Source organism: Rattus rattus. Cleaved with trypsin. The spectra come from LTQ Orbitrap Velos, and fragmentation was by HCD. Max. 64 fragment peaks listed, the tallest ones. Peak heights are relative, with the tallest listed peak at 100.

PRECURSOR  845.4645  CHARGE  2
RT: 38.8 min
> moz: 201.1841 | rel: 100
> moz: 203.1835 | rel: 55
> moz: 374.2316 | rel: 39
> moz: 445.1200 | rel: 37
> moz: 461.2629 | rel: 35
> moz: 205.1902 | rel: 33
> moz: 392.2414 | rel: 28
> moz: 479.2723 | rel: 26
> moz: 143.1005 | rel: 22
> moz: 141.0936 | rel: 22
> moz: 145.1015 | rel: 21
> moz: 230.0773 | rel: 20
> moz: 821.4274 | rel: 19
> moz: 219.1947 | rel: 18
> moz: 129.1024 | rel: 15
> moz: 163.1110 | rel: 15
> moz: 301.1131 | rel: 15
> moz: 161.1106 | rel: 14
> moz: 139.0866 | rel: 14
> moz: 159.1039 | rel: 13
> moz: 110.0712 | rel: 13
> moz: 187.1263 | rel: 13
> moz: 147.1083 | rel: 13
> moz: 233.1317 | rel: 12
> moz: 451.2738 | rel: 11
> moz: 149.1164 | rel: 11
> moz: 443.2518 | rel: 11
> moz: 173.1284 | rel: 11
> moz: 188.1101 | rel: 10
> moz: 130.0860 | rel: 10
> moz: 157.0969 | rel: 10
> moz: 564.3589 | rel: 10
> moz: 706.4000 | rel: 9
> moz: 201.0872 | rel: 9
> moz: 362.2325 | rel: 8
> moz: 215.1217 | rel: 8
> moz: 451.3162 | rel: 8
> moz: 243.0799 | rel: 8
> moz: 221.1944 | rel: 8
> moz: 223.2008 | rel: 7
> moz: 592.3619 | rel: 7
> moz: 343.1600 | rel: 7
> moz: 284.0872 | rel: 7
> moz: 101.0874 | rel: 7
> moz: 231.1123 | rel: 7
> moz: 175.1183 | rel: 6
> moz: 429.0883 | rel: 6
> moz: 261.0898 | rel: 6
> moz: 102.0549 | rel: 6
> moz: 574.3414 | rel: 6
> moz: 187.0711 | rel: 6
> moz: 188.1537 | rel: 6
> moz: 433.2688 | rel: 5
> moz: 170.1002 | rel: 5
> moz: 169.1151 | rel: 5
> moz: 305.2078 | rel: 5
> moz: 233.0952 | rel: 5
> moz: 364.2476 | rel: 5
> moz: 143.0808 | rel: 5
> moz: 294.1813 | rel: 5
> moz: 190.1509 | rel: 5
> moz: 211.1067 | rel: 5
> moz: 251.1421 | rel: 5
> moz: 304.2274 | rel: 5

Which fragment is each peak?
mz,ion
102.05,imm E
305.21,tag ion
364.25,a1
392.24,b1
451.27,a2
451.32,y1
461.26,b2-H2O
479.27,b2
564.36,a3
574.34,b3-H2O
592.36,b3
706.40,b4
821.43,b5

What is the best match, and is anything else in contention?
[+304.2054]-SSINDAAEFK[+304.2054] (prob. 99%)

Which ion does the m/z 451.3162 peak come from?
The peak at m/z 451.3162 belongs to y1, i.e. the last residue (K), charge 1+.

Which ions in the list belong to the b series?
b1, b2, b3, b4 and b5.

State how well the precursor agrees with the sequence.
Expected m/z 845.4670; deviation -3.0 ppm.